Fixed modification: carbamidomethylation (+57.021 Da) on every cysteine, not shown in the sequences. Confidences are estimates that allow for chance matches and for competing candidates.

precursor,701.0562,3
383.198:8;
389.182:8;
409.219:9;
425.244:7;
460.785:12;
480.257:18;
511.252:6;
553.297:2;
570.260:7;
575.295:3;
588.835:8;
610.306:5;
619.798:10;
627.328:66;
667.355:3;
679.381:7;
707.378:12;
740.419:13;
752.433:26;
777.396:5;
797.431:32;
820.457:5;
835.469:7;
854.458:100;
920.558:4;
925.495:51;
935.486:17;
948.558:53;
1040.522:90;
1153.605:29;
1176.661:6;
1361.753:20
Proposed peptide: LKPLGDAGPVIDAGGIFAYAR
ID confidence: 50%
Alternative assignments: LKPIGDAGPVIDAGGIFAYAR - 50%
Peak annotations for the leading candidate:
854.458,y8
1040.522,y10
627.328,y5
948.558,b10
925.495,y9
797.431,y7
1153.605,y11
752.433,b8
1361.753,b15
480.257,y4
740.419,y6
409.219,y3
588.835,b12²⁺
425.244,b9²⁺
1176.661,b12
511.252,internal PLGDAG
610.306,y5-NH3
920.558,a10
553.297,internal PVIDAG

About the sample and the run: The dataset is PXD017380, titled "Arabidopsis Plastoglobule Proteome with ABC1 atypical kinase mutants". The sample analysed here came from Arabidopsis thaliana. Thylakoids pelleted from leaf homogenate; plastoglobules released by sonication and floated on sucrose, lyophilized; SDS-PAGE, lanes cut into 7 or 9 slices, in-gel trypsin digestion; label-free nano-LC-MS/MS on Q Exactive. Recorded for this sample: strain: Col-0; time: 2.5 weeks growth; medium: soil, 16 hour photoperiod. The protein sample was treated with trypsin for digestion. Run on Q Exactive.